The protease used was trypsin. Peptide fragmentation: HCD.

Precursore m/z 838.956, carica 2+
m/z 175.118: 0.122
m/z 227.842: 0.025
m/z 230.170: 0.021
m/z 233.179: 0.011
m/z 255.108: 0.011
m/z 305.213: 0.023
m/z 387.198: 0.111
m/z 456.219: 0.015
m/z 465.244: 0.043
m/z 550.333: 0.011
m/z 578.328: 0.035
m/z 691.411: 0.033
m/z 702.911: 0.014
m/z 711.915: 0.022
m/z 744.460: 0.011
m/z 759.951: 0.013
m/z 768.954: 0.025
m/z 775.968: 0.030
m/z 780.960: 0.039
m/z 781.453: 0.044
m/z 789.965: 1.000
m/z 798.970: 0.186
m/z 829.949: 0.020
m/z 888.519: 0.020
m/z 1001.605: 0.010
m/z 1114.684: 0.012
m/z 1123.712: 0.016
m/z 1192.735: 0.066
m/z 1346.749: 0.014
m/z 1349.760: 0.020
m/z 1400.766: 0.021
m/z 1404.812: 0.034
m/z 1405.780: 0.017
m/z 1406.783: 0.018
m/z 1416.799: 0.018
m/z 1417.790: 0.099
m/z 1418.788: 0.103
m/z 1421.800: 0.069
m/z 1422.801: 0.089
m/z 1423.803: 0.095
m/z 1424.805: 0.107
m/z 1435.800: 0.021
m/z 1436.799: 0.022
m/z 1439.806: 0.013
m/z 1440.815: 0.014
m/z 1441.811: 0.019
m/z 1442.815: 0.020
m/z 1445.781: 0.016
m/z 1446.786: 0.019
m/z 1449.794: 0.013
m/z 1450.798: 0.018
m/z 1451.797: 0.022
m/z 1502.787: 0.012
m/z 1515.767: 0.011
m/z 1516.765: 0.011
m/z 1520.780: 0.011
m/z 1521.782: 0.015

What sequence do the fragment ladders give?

At charge 2+, a precursor m/z of 838.956 gives a neutral mass of 1675.897 Da.

Starting from a proton (1.007), the b series reads from the N-terminus:
b1 465.244: +464.237 = C(+57.02) with the terminal +304.21
b2 578.328: +113.084 = L/I
b3 691.411: +113.083 = L/I
b4 1123.712: +432.301 = K(+304.21)
b 1502.787: +379.075 = a gap, left open
Last b -> MH+ - H2O (whole peptide): 156.11 = R

Combined: [TMTpro]-C[Carbamidomethyl]LLK[TMTpro]{379.075}R. These steps give only the mass of each gap. L stands for leucine or isoleucine, which have the same mass.

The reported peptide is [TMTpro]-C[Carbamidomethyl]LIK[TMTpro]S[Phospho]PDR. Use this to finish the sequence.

379.075 = S[Phospho]PD (calculated 379.078)
Whole peptide: calculated 1675.898 Da, measured 1675.897.

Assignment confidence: high
Assigned peaks: y1+ 175.118; whole tag 305.213; y3+ 387.198; y4-H3PO4+ 456.219; b1+ 465.244; a2+ 550.333; b2+ 578.328; b3+ 691.411; b7-H3PO4++ 702.911; precursor-H3PO4++ 789.965; precursor-H2O++ 829.949; y5-H3PO4+ 888.519; y6-H3PO4+ 1001.605; y7-H3PO4+ 1114.684; b4+ 1123.712; b5-H3PO4+ 1192.735; b7-H3PO4+ 1404.812; b7+ 1502.787